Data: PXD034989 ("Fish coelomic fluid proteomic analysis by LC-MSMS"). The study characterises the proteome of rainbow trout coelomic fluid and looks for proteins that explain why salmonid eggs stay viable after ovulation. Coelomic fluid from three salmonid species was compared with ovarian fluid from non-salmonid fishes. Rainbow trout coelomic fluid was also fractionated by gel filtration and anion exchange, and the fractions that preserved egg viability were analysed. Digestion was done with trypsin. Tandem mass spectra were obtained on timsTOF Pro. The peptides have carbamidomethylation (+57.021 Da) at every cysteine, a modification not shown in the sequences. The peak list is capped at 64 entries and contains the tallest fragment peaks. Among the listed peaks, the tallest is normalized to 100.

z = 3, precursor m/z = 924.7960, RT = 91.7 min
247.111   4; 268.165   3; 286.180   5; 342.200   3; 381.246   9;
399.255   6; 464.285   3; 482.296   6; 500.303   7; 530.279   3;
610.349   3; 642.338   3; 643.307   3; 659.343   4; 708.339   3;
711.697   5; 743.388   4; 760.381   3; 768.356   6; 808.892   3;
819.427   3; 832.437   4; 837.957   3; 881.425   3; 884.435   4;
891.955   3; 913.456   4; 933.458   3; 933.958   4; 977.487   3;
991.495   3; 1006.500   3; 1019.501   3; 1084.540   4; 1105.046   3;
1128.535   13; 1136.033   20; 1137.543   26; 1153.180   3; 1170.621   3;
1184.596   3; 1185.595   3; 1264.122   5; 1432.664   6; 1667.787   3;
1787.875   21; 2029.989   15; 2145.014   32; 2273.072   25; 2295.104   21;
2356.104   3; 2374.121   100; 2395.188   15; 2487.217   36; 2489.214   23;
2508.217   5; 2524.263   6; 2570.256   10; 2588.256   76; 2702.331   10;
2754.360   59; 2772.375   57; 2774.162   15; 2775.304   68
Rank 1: ALTLTQDEITAALSHTDLEQM[+15.9949]WLR
Match probability: 0.90
Mods: oxidation on M21 | Monoisotopic mass: 2771.3800 Da | Mass error: -5.0 ppm | Matched intensity: 54% | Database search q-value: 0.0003 | From protein: Glutaminyl-peptide cyclotransferase (LOC116042479, A0A8D0AEV0) | Residues: 49-72 | Residues the ladder does not order: A1-L2, E8-I9, T10-D17, L18-R24
Ion assignments:
  268.165 b3-18
  381.246 b4-18
  399.255 b4
  482.296 b5-18
  500.303 b5
  610.349 b6-18
  743.388 b7
  991.495 y7
  1006.500 y17-18^2+
  1128.535 y19-17^2+
  1787.875 y15
  2029.989 y17
  2145.014 y18
  2273.072 y19
  2356.104 y20-18
  2374.121 y20
  2487.217 y21
  2524.263 y22-64
  2570.256 y22-18
  2588.256 y22
  2772.375 prec